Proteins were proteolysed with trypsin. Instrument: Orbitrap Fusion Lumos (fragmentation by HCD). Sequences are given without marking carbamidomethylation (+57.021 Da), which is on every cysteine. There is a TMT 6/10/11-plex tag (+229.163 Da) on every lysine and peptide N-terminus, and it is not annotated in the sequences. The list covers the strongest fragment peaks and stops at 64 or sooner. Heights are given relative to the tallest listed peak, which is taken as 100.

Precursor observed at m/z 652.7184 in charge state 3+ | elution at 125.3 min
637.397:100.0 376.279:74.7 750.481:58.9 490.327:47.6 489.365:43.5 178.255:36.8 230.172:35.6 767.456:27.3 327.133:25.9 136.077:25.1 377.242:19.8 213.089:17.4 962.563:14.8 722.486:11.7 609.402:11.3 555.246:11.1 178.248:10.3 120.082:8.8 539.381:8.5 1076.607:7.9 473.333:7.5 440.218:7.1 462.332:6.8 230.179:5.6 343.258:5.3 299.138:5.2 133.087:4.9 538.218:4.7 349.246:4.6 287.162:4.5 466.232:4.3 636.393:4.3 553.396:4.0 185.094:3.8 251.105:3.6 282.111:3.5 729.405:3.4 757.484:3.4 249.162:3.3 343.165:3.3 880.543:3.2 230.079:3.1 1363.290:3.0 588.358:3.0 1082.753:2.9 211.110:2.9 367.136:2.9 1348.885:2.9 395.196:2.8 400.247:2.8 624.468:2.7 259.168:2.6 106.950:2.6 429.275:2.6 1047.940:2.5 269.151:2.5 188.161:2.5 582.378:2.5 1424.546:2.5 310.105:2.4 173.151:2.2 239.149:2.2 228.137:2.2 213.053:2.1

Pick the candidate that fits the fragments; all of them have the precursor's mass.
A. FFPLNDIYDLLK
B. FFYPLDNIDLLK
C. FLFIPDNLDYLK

FLFIPDNLDYLK, labeled C.

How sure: 99%
Marked peaks:
120.082 Imm-F
136.077 Imm-Y
185.094 int PD-CO
213.089 int PD
228.137 int NL
230.079 int DN
230.172 whole tag
327.133 int PDN
343.165 int DNL
349.246 a1+
376.279 y1+
377.242 b1+
440.218 int IPDN
462.332 a2+
489.365 y2+
490.327 b2+
555.246 int PDNLD
609.402 a3+
637.397 b3+
722.486 a4+
750.481 b4+
767.456 y4+
880.543 y5+
962.563 b6+
1076.607 b7+